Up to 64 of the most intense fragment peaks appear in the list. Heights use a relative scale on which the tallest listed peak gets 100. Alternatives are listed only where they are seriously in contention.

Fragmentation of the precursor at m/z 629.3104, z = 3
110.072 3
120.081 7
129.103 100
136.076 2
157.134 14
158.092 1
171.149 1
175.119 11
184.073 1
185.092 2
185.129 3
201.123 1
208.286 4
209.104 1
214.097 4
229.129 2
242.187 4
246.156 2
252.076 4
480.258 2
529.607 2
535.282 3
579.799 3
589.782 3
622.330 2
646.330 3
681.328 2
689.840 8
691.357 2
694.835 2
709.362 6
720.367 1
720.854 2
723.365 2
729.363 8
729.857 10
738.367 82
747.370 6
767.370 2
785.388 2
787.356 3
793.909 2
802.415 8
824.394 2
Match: ALKPSLS(+79.97)REDSAASFAR, probability 90%
Elemental formula: C77H129N24O29P; Explained intensity: 26%; Backbone bonds with an ion: 8 of 16
Matched peaks:
a2	157.134
y1	175.119
y15-H3PO4^2	802.415
y13-H3PO4^2	689.840
Imm-F	120.081
y7	709.362
int. LK	242.187
y14^2	787.356
y12-H3PO4^2	646.330
b2	185.129
y11-H3PO4^2	589.782
y4	480.258
b13-H2O^2	694.835
int. PS	185.092
y7-H2O	691.357
y2-NH3	229.129
y6	622.330
y2	246.156
y8	824.394
int. SL	201.123
y1-NH3	158.092

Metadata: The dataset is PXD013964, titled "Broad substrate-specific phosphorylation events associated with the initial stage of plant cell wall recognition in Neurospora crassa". Species: Neurospora crassa. Sample conditions: strain: FGSC 2489; genotype: wild type; medium: Vogel's salts, pre-grown on 2% sucrose; treatment: no carbon; time: 1 hour; extract: IMAC phosphopeptide enrichment. Mass spectrometer: Q Exactive.